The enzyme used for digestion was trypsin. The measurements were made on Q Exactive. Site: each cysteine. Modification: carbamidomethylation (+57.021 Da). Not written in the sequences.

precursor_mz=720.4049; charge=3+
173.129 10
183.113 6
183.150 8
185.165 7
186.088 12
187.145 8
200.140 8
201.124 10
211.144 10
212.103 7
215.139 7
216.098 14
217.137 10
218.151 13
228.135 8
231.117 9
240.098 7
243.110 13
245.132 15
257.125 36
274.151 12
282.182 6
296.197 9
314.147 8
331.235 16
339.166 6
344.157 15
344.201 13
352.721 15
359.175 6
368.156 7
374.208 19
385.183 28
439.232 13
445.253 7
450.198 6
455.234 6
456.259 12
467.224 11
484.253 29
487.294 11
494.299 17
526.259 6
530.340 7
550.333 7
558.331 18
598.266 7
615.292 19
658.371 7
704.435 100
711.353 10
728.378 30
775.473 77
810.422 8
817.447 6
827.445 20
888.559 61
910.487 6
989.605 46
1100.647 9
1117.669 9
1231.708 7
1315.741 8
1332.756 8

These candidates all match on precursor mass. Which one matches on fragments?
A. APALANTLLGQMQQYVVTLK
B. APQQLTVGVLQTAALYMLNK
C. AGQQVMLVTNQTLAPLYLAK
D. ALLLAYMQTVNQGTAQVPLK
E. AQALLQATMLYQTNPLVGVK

Choose C, AGQQVMLVTNQTLAPLYLAK. Number of matched b and y ions: 0 for A, 0 for B, 17 for C, 0 for D and 1 for E.

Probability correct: 99%
Identified fragments:
| m/z | ion |
|---|---|
| 183.15 | int(PL-CO) |
| 186.09 | int(GQ) |
| 187.15 | int(TL-CO) |
| 200.14 | y2-H2O |
| 201.12 | y2-NH3 |
| 211.14 | int(PL) |
| 215.14 | int(TL) |
| 216.10 | int(TN) |
| 217.14 | int(ML-CO) |
| 218.15 | y2 |
| 228.14 | int(QV) |
| 231.12 | int(VM) |
| 240.10 | b3-NH3 |
| 243.11 | int(NQ) |
| 245.13 | int(ML) |
| 257.13 | b3 |
| 282.18 | int(LAP) |
| 314.15 | int(GQQ) |
| 331.24 | y3 |
| 344.16 | int(TNQ) |
| 344.20 | int(VML) |
| 352.72 | y6 2+ |
| 359.18 | int(QVM) |
| 368.16 | b4-NH3 |
| 374.21 | int(PLY) |
| 385.18 | b4 |
| 445.25 | int(MLVT) |
| 456.26 | a5 |
| 467.22 | b5-NH3 |
| 484.25 | b5 |
| 487.29 | int(PLYL) |
| 494.30 | y4 |
| 550.33 | y10-H2O 2+ |
| 558.33 | int(PLYLA) |
| 598.27 | b6-NH3 |
| 615.29 | b6 |
| 658.37 | y12-NH3 2+ |
| 704.44 | y6 |
| 711.35 | b7-NH3 |
| 728.38 | b7 |
| 775.47 | y7 |
| 810.42 | b8-NH3 |
| 827.45 | b8 |
| 888.56 | y8 |
| 910.49 | b9-H2O |
| 989.61 | y9 |
| 1100.65 | y10-NH3 |
| 1117.67 | y10 |
| 1231.71 | y11 |
| 1332.76 | y12 |